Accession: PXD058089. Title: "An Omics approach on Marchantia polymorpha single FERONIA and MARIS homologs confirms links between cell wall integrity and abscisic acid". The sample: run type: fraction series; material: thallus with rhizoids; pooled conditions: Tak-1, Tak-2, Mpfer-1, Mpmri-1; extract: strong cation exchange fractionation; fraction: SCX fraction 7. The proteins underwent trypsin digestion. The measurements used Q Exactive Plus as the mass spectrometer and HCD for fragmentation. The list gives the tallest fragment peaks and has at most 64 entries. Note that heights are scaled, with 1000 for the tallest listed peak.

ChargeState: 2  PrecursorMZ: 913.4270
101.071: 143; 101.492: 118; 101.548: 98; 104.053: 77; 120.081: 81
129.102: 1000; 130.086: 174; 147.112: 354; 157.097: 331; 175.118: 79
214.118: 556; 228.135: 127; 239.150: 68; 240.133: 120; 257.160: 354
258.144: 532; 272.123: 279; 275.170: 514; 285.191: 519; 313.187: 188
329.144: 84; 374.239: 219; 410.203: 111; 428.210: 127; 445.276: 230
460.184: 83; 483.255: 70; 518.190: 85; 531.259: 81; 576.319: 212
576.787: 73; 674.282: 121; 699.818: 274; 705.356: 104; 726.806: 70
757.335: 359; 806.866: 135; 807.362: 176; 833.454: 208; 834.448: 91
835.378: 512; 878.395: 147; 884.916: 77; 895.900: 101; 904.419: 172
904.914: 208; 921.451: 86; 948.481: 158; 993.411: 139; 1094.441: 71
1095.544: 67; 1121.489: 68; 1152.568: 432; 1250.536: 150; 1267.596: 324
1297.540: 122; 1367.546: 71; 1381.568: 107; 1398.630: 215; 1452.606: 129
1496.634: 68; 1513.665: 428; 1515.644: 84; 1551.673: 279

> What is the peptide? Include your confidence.
GVGVDMDGFDKEMAVQK
Certainty: very high
Other candidates: -

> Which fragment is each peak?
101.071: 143 [immonium Q]; 101.492: 118 [none]; 101.548: 98 [none]; 104.053: 77 [immonium M]; 120.081: 81 [immonium F]
129.102: 1000 [a2]; 130.086: 174 [y1-17]; 147.112: 354 [y1]; 157.097: 331 [b2]; 175.118: 79 [none]
214.118: 556 [b3]; 228.135: 127 [VQ internal]; 239.150: 68 [none]; 240.133: 120 [none]; 257.160: 354 [y2-18]
258.144: 532 [y2-17]; 272.123: 279 [GVD internal]; 275.170: 514 [y2]; 285.191: 519 [a4]; 313.187: 188 [b4]
329.144: 84 [none]; 374.239: 219 [y3]; 410.203: 111 [b5-18]; 428.210: 127 [b5]; 445.276: 230 [y4]
460.184: 83 [none]; 483.255: 70 [none]; 518.190: 85 [none]; 531.259: 81 [none]; 576.319: 212 [y5]
576.787: 73 [y10^2]; 674.282: 121 [b7]; 699.818: 274 [y12^2]; 705.356: 104 [y6]; 726.806: 70 [b14^2]
757.335: 359 [y13^2]; 806.866: 135 [y14^2]; 807.362: 176 [y14^2 13C]; 833.454: 208 [y7]; 834.448: 91 [none]
835.378: 512 [y15^2]; 878.395: 147 [none]; 884.916: 77 [y16^2]; 895.900: 101 [none]; 904.419: 172 [p-18^2]
904.914: 208 [p-17^2]; 921.451: 86 [none]; 948.481: 158 [y8]; 993.411: 139 [none]; 1094.441: 71 [none]
1095.544: 67 [y9]; 1121.489: 68 [b11]; 1152.568: 432 [y10]; 1250.536: 150 [b12]; 1267.596: 324 [y11]
1297.540: 122 [none]; 1367.546: 71 [none]; 1381.568: 107 [b13]; 1398.630: 215 [y12]; 1452.606: 129 [b14]
1496.634: 68 [y13-17]; 1513.665: 428 [y13]; 1515.644: 84 [none]; 1551.673: 279 [b15]